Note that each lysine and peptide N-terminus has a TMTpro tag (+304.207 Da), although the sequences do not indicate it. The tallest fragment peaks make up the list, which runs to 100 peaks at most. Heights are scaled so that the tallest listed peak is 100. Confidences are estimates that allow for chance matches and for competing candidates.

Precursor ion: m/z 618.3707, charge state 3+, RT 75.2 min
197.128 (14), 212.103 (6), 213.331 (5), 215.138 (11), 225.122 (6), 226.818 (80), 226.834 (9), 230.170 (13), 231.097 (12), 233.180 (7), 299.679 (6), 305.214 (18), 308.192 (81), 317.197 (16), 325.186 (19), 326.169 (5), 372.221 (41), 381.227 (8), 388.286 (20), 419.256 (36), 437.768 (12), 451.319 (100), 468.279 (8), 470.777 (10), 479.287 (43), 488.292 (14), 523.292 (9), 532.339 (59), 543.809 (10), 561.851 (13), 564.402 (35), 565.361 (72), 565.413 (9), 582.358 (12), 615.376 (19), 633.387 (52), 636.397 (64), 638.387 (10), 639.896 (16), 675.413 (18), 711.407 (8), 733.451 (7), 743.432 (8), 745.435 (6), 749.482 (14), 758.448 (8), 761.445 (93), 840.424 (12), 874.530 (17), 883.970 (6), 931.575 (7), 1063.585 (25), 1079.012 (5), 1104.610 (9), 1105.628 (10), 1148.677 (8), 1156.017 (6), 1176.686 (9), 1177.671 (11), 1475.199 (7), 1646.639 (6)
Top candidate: NITQLTELANK (very high)
PTMs: only the fixed ones; Monoisotopic mass: 1852.0915 Da; Share of listed intensity explained: 47%; From protein: Transcription termination factor Rho (rho, Q6MRL2); Protein positions: 174-184; Protein's organism: Bdellovibrio bacteriovorus; Neutral mass: 1852.090 Da
Fragment ions: 197.128 [internal-IT-H2O], 215.138 [internal-IT], 231.097 [internal-TE], 305.214 [cleaved tag], 419.256 [b1], 451.319 [y1], 532.339 [b2], 565.361 [y2], 615.376 [b3-H2O], 633.387 [b3], 636.397 [y3], 733.451 [a4], 743.432 [b4-H2O], 749.482 [y4], 761.445 [b4], 874.530 [b5], 1104.610 [b7]

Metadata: Source organism: Bdellovibrio bacteriovorus HD100. Recorded for this sample: strain: HD100 and K-12 MG1655; material: cell pellet; genotype: wild type; medium: Ca/HEPES buffer. Enzyme used for proteolysis: trypsin. MS used: Orbitrap Fusion Lumos.